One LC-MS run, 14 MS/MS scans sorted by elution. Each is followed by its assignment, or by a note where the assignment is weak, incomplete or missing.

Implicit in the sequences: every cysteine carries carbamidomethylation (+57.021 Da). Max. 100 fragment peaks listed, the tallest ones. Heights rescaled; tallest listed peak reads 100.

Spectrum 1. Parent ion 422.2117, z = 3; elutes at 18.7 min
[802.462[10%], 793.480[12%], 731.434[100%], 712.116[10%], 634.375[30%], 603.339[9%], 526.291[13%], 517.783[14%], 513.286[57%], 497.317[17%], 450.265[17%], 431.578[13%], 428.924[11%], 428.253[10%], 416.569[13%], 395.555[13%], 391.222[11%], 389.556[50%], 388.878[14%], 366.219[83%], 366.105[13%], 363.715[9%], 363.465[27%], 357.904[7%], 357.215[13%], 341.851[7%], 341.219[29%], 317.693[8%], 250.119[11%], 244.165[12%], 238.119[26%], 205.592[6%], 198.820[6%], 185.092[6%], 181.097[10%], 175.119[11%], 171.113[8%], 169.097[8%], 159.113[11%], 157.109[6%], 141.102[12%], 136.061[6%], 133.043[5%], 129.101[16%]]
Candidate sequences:
  PT[+79.9663]SPAPHRPPK: uncertain
  PTS[+79.9663]PAPHRPPK: uncertain
Ions assigned, taking the likeliest candidate: y1-H2O (129.101) | internal PA-CO (141.102) | internal PA (169.097) | y3++ (171.113) | b2-H3PO4 (181.097) | internal SP (185.092) | y2 (244.165) | y5++ (317.693) | y3 (341.219) | b3 (366.105) | y6++ (366.219) | p-H3PO4+++ (389.556) | internal PHR (391.222) | y8++ (450.265) | y4 (497.317) | y5 (634.375) | y6 (731.434) | y7 (802.462)

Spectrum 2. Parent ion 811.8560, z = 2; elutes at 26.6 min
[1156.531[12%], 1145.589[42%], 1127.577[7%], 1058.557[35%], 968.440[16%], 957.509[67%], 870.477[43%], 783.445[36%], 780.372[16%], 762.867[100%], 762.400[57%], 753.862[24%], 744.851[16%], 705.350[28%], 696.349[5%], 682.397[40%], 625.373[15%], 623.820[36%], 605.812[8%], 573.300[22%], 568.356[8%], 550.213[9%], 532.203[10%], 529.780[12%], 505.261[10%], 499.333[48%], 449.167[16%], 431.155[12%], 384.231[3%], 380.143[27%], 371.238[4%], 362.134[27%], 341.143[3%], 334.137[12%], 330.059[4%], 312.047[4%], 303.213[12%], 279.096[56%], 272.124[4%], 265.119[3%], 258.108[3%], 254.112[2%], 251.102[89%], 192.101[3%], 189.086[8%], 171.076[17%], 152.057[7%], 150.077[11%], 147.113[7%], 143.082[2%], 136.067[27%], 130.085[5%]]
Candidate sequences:
  DYTSTSSTGGS[+79.9663]PVRK: secure
Ions assigned: y1-NH3 (130.085) | y1 (147.113) | internal TS-H2O (171.076) | internal TS (189.086) | a2 (251.102) | internal YT (265.119) | b2 (279.096) | y2 (303.213) | b3-H2O (362.134) | b3 (380.143) | b4-H2O (449.167) | y4 (499.333) | y11-H3PO4++ (529.780) | b5-H2O (550.213) | y5-H3PO4 (568.356) | y12-H3PO4++ (573.300) | y13-H3PO4++ (623.820) | y6-H3PO4 (625.373) | y7-H3PO4 (682.397) | p-H3PO4++ (762.867) | y7 (780.372) | y8-H3PO4 (783.445) | y9-H3PO4 (870.477) | y10-H3PO4 (957.509) | y11-H3PO4 (1058.557) | y12-H3PO4 (1145.589) | y11 (1156.531)

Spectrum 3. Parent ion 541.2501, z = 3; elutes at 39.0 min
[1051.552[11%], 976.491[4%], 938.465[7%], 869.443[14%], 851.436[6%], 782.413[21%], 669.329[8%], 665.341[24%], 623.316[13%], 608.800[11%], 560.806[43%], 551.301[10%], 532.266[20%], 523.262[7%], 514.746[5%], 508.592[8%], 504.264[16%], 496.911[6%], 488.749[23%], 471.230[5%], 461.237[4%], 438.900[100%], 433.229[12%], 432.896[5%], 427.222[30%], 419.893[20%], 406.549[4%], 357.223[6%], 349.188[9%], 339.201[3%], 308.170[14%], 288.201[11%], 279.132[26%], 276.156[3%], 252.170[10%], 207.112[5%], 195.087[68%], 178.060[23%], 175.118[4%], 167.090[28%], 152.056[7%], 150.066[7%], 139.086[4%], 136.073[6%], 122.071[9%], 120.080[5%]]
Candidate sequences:
  GHLSRPEAQSLS[+79.9663]PY: probable
Ions assigned: a2 (167.090) | b2 (195.087) | b5++ (276.156) | y2 (279.132) | b3 (308.170) | internal LSR (357.223) | y4-H3PO4 (461.237) | b9++ (488.749) | p-H3PO4+++ (508.592) | b10-H2O++ (523.262) | b10++ (532.266) | b5 (551.301) | y11-H3PO4++ (608.800) | b12-H3PO4++ (623.316) | y12-H3PO4++ (665.341) | b9 (976.491)

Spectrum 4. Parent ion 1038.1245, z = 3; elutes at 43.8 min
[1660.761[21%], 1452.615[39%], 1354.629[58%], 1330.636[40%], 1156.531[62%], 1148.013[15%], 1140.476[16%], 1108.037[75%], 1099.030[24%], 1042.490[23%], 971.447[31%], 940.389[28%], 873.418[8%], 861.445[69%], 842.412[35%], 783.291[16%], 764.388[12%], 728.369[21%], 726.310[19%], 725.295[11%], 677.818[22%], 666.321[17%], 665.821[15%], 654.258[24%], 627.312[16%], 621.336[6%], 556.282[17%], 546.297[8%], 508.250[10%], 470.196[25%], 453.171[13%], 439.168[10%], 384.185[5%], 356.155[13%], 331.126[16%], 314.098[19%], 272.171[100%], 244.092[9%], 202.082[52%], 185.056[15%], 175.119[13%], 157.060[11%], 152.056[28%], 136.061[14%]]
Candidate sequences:
  SNEPSGNNPPTHLSLDPTNAENTASQS[+79.9663]PR: secure
Ions assigned: y1 (175.119) | b2-NH3 (185.056) | b2 (202.082) | internal NE (244.092) | y2 (272.171) | b3-NH3 (314.098) | b3 (331.126) | internal PSGN (356.155) | internal PTNA (384.185) | y3 (439.168) | internal PSGNN (470.196) | y5-H3PO4 (556.282) | y6-H3PO4 (627.312) | y5 (654.258) | y13-H3PO4++ (677.818) | y6 (725.295) | y7-H3PO4 (728.369) | b8-NH3 (783.291) | y8-H3PO4 (842.412) | y8 (940.389) | y9-H3PO4 (971.447) | y10-H3PO4 (1042.490) | y21-H3PO4++ (1108.037) | y10 (1140.476) | y21-H2O++ (1148.013) | y11-H3PO4 (1156.531) | y13-H3PO4 (1354.629) | y13 (1452.615) | b16 (1660.761)

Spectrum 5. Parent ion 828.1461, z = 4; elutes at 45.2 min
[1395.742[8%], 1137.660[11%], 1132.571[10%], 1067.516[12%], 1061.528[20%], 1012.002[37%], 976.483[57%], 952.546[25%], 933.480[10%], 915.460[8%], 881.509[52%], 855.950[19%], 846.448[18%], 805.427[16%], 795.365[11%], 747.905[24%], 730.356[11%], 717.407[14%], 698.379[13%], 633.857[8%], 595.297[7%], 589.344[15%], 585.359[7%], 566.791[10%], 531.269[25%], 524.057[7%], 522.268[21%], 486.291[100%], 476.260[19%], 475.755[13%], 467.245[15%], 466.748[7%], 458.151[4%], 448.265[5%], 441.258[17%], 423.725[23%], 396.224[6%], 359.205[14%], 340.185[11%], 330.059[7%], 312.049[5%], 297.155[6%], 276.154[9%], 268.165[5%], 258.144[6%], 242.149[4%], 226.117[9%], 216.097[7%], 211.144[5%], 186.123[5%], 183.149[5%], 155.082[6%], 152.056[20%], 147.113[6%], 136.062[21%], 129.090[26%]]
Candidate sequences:
  GAPGLAHLQESQAGS[+79.9663]DTDVEEGKAPQAVPLEK: probable
Ions assigned: y1 (147.113) | internal PG (155.082) | internal PL-CO (183.149) | internal GK (186.123) | internal PL (211.144) | internal SQ (216.097) | b3 (226.117) | internal LQ (242.149) | y2-H2O (258.144) | internal PGL (268.165) | y2 (276.154) | internal APQ (297.155) | internal PLE (340.185) | b8++ (359.205) | b5 (396.224) | y8++ (441.258) | internal PGLAH (476.260) | y4 (486.291) | b11-H2O++ (522.268) | b11++ (531.269) | y5 (585.359) | internal PGLAHL (589.344) | b12++ (595.297) | y12++ (633.857) | y13++ (698.379) | b8 (717.407) | y14++ (747.905) | y15++ (805.427) | y16++ (855.950) | y8 (881.509) | y9 (952.546) | y19-H3PO4++ (976.483) | y20-H3PO4++ (1012.002) | b11 (1061.528) | y11 (1137.660) | y13 (1395.742)

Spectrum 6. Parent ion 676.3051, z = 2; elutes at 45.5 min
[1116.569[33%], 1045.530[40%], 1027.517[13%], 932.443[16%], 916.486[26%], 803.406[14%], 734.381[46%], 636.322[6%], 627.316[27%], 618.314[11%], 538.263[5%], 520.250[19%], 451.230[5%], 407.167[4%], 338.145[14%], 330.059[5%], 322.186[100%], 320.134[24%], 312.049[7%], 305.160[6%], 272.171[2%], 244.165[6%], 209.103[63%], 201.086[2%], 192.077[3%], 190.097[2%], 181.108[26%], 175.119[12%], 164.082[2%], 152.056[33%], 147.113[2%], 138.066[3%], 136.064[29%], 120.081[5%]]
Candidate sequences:
  HAELS[+79.9663]PVTDFR: secure
Ions assigned: immonium F (120.081) | y1 (175.119) | a2 (181.108) | internal AE (201.086) | b2 (209.103) | y2-NH3 (305.160) | b3-H2O (320.134) | y2 (322.186) | b3 (338.145) | b4 (451.230) | b5-H3PO4 (520.250) | y4 (538.263) | p-H3PO4++ (627.316) | y6 (734.381) | y7-H3PO4 (803.406) | y8-H3PO4 (916.486) | b9-H3PO4 (932.443) | y9-H3PO4 (1045.530) | y10-H3PO4 (1116.569)

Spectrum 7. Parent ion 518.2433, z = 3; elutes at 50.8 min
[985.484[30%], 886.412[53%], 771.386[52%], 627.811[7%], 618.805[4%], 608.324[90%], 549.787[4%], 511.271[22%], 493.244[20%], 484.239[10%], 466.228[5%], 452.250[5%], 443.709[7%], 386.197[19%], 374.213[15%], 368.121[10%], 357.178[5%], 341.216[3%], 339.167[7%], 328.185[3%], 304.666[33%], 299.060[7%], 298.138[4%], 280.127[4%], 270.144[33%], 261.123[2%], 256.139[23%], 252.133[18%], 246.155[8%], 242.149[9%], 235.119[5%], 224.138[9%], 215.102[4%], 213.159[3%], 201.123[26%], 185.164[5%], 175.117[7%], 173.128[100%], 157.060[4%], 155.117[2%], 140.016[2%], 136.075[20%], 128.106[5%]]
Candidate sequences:
  SLS[+79.9663]SLVDYPHQAR: probable
Ions assigned: immonium Y (136.075) | a2 (173.128) | y1 (175.117) | internal LV-CO (185.164) | b2 (201.123) | internal LV (213.159) | internal VD (215.102) | internal PH (235.119) | y2 (246.155) | y4++ (256.139) | internal YP (261.123) | b3-H3PO4 (270.144) | y5++ (304.666) | internal LVD (328.185) | b4-H3PO4 (357.178) | b3 (368.121) | y3 (374.213) | y6++ (386.197) | y7++ (443.709) | y8-H2O++ (484.239) | y8++ (493.244) | y4 (511.271) | y9++ (549.787) | y5 (608.324) | y11-H3PO4++ (627.811) | y6 (771.386) | y7 (886.412) | y8 (985.484)

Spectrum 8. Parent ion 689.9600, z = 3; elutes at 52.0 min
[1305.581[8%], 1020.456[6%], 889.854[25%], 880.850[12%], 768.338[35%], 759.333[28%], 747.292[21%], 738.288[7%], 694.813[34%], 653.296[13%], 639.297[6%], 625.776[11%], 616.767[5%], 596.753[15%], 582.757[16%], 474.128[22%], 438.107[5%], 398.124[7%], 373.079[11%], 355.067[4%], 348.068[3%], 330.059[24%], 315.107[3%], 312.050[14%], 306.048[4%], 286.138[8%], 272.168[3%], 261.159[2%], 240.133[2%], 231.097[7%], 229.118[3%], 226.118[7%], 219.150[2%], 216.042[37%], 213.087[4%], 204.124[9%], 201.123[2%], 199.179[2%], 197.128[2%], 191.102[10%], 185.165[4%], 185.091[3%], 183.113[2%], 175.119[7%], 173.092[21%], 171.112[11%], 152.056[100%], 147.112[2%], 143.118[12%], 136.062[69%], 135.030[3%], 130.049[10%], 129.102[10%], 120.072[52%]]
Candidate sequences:
  VADPDHDHTGFLT[+79.9663]EYVAT: uncertain
  VADPDHDHTGFLTEY[+79.9663]VAT: outside chance
Ions assigned, taking the likeliest candidate: a2 (143.118) | b2 (171.112) | y2-H2O (173.092) | y2 (191.102) | b3 (286.138) | internal T[+79.9663]EY (474.128) | b11++ (596.753) | b12++ (653.296) | b13-H3PO4++ (694.813) | b14-H3PO4++ (759.333) | b15-H2O++ (880.850) | b15++ (889.854) | b12 (1305.581)

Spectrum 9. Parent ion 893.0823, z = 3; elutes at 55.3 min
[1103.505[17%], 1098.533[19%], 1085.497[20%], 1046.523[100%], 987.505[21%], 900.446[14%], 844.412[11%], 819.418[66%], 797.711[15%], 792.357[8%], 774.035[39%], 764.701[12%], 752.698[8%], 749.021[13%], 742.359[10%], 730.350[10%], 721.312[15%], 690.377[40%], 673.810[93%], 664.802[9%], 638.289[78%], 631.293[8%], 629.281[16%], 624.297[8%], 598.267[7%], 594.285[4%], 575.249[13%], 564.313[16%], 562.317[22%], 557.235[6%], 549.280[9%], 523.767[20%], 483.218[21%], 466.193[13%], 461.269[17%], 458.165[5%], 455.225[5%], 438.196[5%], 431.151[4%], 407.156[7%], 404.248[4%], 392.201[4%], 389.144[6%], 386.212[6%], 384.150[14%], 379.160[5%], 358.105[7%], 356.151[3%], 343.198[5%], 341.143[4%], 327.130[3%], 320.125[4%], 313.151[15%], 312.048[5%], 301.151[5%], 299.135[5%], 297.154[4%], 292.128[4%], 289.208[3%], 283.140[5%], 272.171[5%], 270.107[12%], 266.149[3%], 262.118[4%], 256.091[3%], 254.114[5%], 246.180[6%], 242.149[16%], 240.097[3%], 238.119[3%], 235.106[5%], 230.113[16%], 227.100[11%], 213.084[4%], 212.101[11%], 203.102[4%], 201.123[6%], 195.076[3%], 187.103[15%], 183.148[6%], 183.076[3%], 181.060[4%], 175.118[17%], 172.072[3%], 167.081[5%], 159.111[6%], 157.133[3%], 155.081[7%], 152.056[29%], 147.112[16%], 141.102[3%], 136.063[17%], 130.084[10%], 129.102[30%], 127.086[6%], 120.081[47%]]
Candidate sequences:
  N[+0.9840]GFSSVQATQLQTTQS[+79.9663]VEGATGSAVK: probable
Ions assigned: immonium F (120.081) | y1-H2O (129.102) | y1-NH3 (130.084) | y1 (147.112) | y3++ (159.111) | internal GAT-H2O (212.101) | internal GAT (230.113) | y2 (246.180) | internal QAT-H2O (283.140) | a3 (292.128) | internal QAT (301.151) | b3 (320.125) | internal TQL (343.198) | a4 (379.160) | b4-H2O (389.144) | y4 (404.248) | b4 (407.156) | y5 (461.269) | y6 (562.317) | b6-H2O (575.249) | y12-H2O++ (598.267) | y8 (690.377) | b7 (721.312) | b8 (792.357) | y9 (819.418) | y11-H3PO4 (987.505) | y11 (1085.497)

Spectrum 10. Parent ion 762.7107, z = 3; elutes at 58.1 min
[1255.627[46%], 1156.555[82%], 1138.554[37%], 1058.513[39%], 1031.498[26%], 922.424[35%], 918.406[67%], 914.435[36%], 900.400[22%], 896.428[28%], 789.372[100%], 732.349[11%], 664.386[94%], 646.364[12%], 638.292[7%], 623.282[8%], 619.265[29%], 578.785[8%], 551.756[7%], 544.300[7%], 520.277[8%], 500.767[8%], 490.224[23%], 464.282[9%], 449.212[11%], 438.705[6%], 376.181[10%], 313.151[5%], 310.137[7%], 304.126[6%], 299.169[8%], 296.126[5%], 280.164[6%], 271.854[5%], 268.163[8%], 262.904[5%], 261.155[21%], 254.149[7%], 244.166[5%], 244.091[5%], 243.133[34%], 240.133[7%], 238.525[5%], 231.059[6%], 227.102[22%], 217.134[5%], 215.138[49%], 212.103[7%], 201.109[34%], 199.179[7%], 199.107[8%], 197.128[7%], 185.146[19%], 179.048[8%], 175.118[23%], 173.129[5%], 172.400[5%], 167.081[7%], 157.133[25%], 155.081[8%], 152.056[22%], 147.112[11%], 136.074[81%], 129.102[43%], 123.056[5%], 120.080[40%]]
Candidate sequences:
  ELYLSHNGIEVIEGLENN[+0.9840]NK: probable
  ELYLSHNGIEVIEGLEN[+0.9840]NNK: outside chance
Ions assigned, taking the likeliest candidate: y1-H2O (129.102) | immonium Y (136.074) | y1 (147.112) | a2 (215.138) | b2 (243.133) | internal EN (244.091) | y2 (261.155) | y5++ (310.137) | y3 (376.181) | y4 (490.224) | b10++ (578.785) | y5 (619.265) | y6 (732.349) | y7 (789.372) | b8-H2O (896.428) | y8-H2O (900.400) | b8 (914.435) | y8 (918.406) | y9 (1031.498) | b10-H2O (1138.554) | b10 (1156.555) | b11 (1255.627)

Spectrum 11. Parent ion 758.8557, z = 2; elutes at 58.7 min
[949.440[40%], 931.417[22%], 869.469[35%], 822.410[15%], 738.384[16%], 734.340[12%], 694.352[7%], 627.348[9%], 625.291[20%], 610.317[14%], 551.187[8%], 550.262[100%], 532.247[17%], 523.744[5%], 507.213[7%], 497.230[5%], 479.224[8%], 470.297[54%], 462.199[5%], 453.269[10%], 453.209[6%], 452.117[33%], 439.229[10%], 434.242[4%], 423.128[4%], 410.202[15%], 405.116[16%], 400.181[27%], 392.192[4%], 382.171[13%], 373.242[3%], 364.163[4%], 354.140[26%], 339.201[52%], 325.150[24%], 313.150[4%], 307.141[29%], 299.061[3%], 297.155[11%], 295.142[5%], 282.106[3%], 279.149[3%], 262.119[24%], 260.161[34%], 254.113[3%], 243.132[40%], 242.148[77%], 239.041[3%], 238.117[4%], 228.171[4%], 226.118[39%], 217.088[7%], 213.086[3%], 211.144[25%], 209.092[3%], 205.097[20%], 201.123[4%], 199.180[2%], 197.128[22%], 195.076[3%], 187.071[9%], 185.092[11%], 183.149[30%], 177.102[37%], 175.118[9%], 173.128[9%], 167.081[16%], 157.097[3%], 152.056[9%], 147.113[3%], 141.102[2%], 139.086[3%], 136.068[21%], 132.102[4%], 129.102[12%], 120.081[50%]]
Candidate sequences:
  AS[+79.9663]PSPQPSSQPLQI: favoured
  ASPS[+79.9663]PQPSSQPLQI: outside chance
Ions assigned, taking the likeliest candidate: y1 (132.102) | b3-H3PO4 (238.117) | b2 (239.041) | y2-H2O (242.148) | y2-NH3 (243.132) | y2 (260.161) | internal SPQ-H2O (295.142) | internal SPQ (313.150) | b4-H3PO4 (325.150) | internal QPL (339.201) | y3 (373.242) | internal QPSS (400.181) | b4-H2O (405.116) | internal PSPQ (410.202) | b4 (423.128) | y4-NH3 (453.269) | y4 (470.297) | b6-H3PO4 (550.262) | internal PSSQPL (610.317) | internal PQPSSQ (625.291) | b8-H3PO4 (734.340) | y8 (869.469) | b10-H3PO4 (949.440)

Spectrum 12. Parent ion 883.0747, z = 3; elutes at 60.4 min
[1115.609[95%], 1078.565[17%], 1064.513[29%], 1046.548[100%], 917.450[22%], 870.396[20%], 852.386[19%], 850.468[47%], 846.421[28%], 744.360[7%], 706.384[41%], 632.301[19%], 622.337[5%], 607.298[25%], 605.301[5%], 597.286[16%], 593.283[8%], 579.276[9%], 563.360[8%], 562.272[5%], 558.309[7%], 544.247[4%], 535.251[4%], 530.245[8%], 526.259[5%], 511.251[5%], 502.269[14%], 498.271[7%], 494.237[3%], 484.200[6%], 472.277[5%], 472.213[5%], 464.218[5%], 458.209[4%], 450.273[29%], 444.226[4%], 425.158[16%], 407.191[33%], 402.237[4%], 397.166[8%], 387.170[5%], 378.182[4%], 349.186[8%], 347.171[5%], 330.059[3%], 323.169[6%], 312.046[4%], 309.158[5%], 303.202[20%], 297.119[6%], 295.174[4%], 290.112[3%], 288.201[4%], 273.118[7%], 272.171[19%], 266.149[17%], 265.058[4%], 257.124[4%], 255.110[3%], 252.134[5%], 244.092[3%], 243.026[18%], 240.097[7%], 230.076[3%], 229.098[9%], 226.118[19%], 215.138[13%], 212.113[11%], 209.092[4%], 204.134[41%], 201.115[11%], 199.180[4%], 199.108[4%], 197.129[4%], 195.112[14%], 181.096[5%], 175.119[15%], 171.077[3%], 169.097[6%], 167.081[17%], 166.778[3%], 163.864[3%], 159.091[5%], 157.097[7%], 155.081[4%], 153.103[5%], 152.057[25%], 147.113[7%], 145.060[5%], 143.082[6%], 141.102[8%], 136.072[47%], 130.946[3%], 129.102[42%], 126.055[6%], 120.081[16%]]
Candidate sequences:
  YGGPPPDSVYSGQQPS[+79.9663]VGTEIFVGK at M+1: probable
Ions assigned: immonium F (120.081) | y1-H2O (129.102) | y1 (147.113) | y2 (204.134) | internal GPP (252.134) | internal SGQ-H2O (255.110) | internal SGQ (273.118) | y3 (303.202) | internal GGPP (309.158) | internal GPPP (349.186) | internal PPPD (407.191) | a5 (444.226) | y4 (450.273) | b5 (472.213) | y11-H3PO4++ (558.309) | y5 (563.360) | y11++ (607.298) | y12-H3PO4++ (622.337) | y8 (850.468) | b9-H2O (852.386) | b9 (870.396) | y11-H3PO4 (1115.609)

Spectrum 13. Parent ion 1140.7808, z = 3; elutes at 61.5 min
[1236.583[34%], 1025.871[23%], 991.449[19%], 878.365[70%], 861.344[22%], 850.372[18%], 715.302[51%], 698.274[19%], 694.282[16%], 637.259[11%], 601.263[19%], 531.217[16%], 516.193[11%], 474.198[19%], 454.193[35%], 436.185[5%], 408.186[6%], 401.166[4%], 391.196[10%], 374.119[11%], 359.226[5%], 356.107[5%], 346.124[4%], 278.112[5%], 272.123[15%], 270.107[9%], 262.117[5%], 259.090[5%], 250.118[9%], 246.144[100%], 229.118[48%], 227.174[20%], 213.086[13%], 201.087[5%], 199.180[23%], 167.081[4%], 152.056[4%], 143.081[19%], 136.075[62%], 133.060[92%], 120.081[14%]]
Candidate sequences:
  AAEEDETQNQHDDSSSDSGT[+79.9663]PSGPDFNYILN: outside chance
  AAEEDETQNQHDDS[+79.9663]SSDSGTPSGPDFNYILN: outside chance
  AAEEDETQNQHDDSSSDS[+79.9663]GTPSGPDFNYILN: outside chance
  AAEEDETQNQHDDSS[+79.9663]SDSGTPSGPDFNYILN: outside chance
Ions assigned, taking the likeliest candidate: immonium F (120.081) | y1 (133.060) | immonium Y (136.075) | b2 (143.081) | internal IL-CO (199.180) | internal AE (201.087) | internal PD (213.086) | internal IL (227.174) | y2-NH3 (229.118) | y2 (246.144) | internal NY-CO (250.118) | internal EE (259.090) | internal FN (262.117) | internal GPD (270.107) | b3 (272.123) | internal NY (278.112) | internal DET (346.124) | internal EED-H2O (356.107) | y3 (359.226) | internal EED (374.119) | internal NYI (391.196) | b4 (401.166) | internal PSGPD (454.193) | internal PDFN (474.198) | b5 (516.193) | internal PSGPDF (601.263) | internal PDFNY (637.259) | y11 (1236.583)

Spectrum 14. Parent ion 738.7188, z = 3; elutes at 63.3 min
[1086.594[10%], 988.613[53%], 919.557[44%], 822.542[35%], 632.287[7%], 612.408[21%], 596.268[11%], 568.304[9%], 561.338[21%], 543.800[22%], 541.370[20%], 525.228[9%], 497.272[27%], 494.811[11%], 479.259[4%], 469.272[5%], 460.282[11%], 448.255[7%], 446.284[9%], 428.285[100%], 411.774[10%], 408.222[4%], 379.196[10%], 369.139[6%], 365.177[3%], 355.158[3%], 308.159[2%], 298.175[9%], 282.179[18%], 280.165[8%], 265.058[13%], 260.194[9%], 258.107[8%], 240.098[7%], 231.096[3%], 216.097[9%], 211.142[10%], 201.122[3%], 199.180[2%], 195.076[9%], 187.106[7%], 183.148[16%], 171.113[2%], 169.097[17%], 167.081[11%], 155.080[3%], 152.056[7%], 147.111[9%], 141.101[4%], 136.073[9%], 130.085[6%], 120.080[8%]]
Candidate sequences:
  SSTEGVAPLSQAPS[+79.9663]PLAIPAIK: probable
Ions assigned: y1-NH3 (130.085) | internal AP-CO (141.101) | y1 (147.111) | internal AP (169.097) | internal VA (171.113) | internal PL-CO (183.148) | internal LS (201.122) | internal PL (211.142) | internal SQ (216.097) | internal TE (231.096) | b3-H2O (258.107) | y2 (260.194) | internal PS[+79.9663] (265.058) | internal PLS-H2O (280.165) | internal APL (282.179) | internal PLS (298.175) | y8++ (411.774) | y4 (428.285) | y9-H3PO4++ (446.284) | y10-H3PO4++ (494.811) | internal PLSQA (497.272) | y5 (541.370) | y10++ (543.800) | y6 (612.408) | b7 (632.287) | y8 (822.542) | y10-H3PO4 (988.613) | y10 (1086.594)

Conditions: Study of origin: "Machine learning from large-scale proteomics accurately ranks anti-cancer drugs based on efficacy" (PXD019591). The material is from Homo sapiens. The sample: material: cancer cell line. Enzymatic digestion was performed using trypsin. MS instrument: Q Exactive Plus.